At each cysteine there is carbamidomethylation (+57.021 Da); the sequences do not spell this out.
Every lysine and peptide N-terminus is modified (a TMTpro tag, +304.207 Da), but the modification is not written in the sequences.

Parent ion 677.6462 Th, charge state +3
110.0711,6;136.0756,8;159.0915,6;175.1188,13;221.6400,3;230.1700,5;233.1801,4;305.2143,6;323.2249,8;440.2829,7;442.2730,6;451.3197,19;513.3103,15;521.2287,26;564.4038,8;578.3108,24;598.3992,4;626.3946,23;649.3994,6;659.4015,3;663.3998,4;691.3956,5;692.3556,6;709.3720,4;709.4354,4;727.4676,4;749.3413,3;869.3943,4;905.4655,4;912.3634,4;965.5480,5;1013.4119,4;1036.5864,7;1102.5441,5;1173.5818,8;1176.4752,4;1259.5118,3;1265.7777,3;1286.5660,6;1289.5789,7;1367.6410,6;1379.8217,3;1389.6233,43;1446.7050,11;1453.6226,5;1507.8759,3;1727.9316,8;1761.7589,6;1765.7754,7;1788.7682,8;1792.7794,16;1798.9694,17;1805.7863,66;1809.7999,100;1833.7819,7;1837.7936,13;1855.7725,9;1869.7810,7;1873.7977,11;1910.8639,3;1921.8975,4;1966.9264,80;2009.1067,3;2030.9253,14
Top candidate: GTDIM(+15.99)YTGTLDCWR with a sodium ion in place of a proton (+21.982 Da); the site is not settled
How sure: low, 40%
Alternatives: none found
Fragment ions: {"y11-CH4SO": 1389.62, "y3": 521.23, "b3": 578.31, "precursor": 2030.93, "y1": 175.12, "b11-CH4SO": 1446.71, "imm. Y": 136.08, "imm. W": 159.09, "intact tag": 305.21, "b7": 1102.54, "b4": 691.40, "y11": 1453.62, "y9-NH3": 1176.48, "y8-NH3": 1013.41, "a4": 663.40, "y7-NH3": 912.36}

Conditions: Sample from Rattus norvegicus. Experimental condition: material: hippocampus; time: aged (70 weeks old at start); tmt mix: ethanol gavage and water gavage rats; fraction: 21. Protein digestion was performed with trypsin. Run on Q Exactive HF.